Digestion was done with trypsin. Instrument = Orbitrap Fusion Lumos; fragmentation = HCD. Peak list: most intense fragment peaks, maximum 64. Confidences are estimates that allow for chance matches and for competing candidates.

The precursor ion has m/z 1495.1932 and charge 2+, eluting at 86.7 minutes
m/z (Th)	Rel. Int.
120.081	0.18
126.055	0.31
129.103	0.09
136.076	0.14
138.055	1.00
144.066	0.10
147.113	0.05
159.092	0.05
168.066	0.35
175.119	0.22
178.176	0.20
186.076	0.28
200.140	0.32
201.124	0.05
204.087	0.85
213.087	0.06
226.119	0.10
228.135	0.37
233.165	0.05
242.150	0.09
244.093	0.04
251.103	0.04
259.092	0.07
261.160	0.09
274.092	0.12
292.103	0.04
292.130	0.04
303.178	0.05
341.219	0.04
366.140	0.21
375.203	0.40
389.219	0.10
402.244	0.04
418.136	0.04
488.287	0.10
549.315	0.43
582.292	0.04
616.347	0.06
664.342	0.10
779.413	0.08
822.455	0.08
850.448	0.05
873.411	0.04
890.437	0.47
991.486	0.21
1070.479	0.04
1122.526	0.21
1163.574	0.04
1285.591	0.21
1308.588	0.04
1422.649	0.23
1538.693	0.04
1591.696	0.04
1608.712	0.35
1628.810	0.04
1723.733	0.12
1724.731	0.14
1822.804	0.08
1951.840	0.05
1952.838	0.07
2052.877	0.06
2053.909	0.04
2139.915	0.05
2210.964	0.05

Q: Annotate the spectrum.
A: [(890.437, "y7+"), (549.315, "y4+"), (375.203, "b3+"), (228.135, "b2+"), (1608.712, "y13+"), (200.140, "a2+"), (1422.649, "y11+"), (175.119, "y1+"), (1285.591, "y10+"), (1122.526, "y9+"), (991.486, "y8+"), (120.081, "F immonium"), (136.076, "Y immonium"), (1724.731, "y14+ isotope"), (1723.733, "y14+"), (488.287, "b4+"), (664.342, "y5+"), (389.219, "int. FLQ"), (242.150, "int. LQ"), (261.160, "int. IF"), (779.413, "b6+"), (822.455, "a7+"), (1822.804, "y15+"), (1952.838, "y16+ isotope"), (616.347, "b5+"), (2139.915, "y18+"), (1951.840, "y16+"), (303.178, "y2+"), (850.448, "b7+"), (2210.964, "y19+"), (233.165, "int. IF-CO"), (402.244, "y3+"), (1591.696, "y13-NH3+"), (873.411, "y7-NH3+"), (292.130, "int. QY"), (1070.479, "y18++")]

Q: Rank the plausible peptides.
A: NIFLQYASTEVDGEHYMTPEDFVQR, secure, 99%

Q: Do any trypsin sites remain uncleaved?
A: No.

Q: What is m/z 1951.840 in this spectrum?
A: At m/z 1951.840 the ion is y16+, which denotes the last 16 residues (EVDGEHYMTPEDFVQR), charge 1+.